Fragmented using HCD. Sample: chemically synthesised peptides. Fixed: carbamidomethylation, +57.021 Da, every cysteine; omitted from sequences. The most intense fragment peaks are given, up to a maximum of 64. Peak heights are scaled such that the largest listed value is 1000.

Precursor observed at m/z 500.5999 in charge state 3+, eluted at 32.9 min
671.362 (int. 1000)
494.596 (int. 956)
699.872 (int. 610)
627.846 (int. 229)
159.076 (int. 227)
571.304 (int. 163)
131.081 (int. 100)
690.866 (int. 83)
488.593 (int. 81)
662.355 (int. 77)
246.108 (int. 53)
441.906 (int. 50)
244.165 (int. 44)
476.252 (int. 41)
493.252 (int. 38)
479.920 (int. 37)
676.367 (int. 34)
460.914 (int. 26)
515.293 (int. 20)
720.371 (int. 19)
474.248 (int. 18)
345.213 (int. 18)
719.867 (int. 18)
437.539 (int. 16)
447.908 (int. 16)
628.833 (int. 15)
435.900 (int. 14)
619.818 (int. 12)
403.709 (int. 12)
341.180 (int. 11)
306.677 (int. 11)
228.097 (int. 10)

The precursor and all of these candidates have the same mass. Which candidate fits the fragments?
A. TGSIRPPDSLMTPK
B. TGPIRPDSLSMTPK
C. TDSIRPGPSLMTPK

Option A.

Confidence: confident
Peaks accounted for:
m/z 244.165: y2
m/z 345.213: y3
m/z 476.252: y4
m/z 676.367: y6
m/z 493.252: y9^2+
m/z 571.304: y10^2+
m/z 627.846: y11^2+
m/z 671.362: y12^2+
m/z 447.908: y12^3+
m/z 699.872: y13^2+
m/z 159.076: b2
m/z 246.108: b3
m/z 515.293: b5
m/z 306.677: b6^2+
m/z 662.355: y12-H2O^2+
m/z 690.866: y13-H2O^2+
m/z 228.097: b3-H2O
m/z 341.180: b4-H2O
m/z 403.709: b8-H2O^2+
m/z 619.818: b12-H2O^2+
m/z 131.081: a2
m/z 494.596: prec-H2O^3+